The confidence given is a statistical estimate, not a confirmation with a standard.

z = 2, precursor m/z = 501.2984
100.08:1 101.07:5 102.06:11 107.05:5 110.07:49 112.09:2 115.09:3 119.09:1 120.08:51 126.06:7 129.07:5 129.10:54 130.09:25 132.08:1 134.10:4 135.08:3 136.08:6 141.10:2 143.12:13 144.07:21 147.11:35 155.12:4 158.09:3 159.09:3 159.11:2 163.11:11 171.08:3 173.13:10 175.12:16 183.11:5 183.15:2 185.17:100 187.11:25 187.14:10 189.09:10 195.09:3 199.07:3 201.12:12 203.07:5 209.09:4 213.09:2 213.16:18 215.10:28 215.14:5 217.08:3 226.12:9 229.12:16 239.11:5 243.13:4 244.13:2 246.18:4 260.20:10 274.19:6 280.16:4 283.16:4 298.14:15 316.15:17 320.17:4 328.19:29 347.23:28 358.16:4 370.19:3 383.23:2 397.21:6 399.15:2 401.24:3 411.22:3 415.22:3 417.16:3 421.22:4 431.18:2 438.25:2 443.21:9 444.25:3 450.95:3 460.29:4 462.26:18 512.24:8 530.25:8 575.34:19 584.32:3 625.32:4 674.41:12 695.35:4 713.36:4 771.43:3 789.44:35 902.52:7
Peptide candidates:
1. VLDVLDSIK | 99%
Chemical formula: C45H80N10O15; Precursor mass error: +1.8 ppm; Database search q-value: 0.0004; Protein match: Carbonic anhydrase (CA2, F6YS25); Location: 248-256; Order not fixed by the main ion series: none
Peak annotations: 129.10 y1-H2O; 130.09 y1-NH3; 147.11 y1; 185.17 a2; 213.16 b2; 260.20 y2; 298.14 int(LDS-H2O); 316.15 int(LDS); 328.19 b3; 347.23 y3; 415.22 int(VLDS); 443.21 int(DVLD); 444.25 y4-H2O; 462.26 y4; 575.34 y5; 674.41 y6; 771.43 y7-H2O; 789.44 y7; 902.52 y8

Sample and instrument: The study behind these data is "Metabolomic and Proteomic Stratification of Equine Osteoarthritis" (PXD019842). Organism(s): Equus caballus. Sample details: material: synovial fluid; extract: native (no depletion). The protease used was trypsin. Instrument used: Q Exactive.